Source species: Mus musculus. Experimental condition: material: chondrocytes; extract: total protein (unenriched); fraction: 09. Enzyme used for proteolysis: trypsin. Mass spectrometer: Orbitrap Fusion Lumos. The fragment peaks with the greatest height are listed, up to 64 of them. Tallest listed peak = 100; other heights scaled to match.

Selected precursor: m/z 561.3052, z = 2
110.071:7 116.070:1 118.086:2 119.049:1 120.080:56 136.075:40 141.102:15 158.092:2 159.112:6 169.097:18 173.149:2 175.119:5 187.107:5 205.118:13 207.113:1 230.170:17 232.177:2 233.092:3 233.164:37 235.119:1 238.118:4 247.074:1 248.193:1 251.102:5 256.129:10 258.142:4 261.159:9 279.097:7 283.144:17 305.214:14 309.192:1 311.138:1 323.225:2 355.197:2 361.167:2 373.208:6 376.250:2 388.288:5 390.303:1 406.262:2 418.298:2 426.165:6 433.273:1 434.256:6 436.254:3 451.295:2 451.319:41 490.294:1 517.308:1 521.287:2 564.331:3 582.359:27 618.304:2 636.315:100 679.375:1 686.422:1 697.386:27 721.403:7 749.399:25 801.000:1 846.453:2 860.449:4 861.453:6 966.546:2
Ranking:
1. [+304.2071]-ESDIPASV (0.99)
Formula: C42[13C]7H81N9[15N]2O18; Mass error: +1.9 ppm; Matched intensity: 34%; Bond coverage: 7 of 7; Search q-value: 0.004; Organism: Mus musculus; Precursor neutral mass: 1120.596 Da
Peak labels: 118.086 (y1 +V); 205.118 (y2 +S); 373.208 (y4 +PA); 434.256 (b1 +[+304.2071]-E); 521.287 (b2 +S); 636.315 (b3 +D); 749.399 (b4 +I); 846.453 (b5 +P); 187.107 (y2-H2O); 258.142 (y3-H2O); 355.197 (y4-H2O); 618.304 (b3-H2O); 406.262 (a1); 721.403 (a4); 238.118 (int(PAS-H2O)); 256.129 (int(PAS)); 305.214 (cleaved tag)